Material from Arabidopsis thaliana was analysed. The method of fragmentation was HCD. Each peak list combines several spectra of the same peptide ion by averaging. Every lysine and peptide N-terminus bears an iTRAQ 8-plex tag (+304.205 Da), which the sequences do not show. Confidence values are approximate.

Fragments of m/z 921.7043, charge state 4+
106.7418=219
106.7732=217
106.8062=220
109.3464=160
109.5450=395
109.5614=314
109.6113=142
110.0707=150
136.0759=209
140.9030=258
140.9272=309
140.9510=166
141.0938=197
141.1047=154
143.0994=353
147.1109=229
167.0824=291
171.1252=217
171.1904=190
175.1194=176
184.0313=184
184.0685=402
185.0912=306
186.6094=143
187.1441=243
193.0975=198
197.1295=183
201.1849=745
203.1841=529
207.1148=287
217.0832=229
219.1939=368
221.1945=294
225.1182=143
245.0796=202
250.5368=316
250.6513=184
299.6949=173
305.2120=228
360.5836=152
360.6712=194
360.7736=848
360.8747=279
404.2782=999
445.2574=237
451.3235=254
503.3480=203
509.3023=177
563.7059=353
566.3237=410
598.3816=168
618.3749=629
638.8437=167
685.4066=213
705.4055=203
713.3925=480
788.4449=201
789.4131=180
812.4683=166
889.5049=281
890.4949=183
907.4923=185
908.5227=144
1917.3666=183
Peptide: GFGFVTM[Oxidation]SSVSEVEAAAQQFN[Deamidated]GYELDGRPLR - 40% / GFGFVTM[Oxidation]SSVSEVEAAAQ[Deamidated]QFNGYELDGRPLR - 10% / GFGFVTM[Oxidation]SSVSEVEAAAQQ[Deamidated]FNGYELDGRPLR - 10%
Peak annotations for the first candidate: immonium Y (136.0759), y1 (175.1194), y5^2 (299.6949), intact tag (305.2120), b2 (509.3023), b3 (566.3237), y5 (598.3816), a4 (685.4066), b4 (713.3925), b5 (812.4683)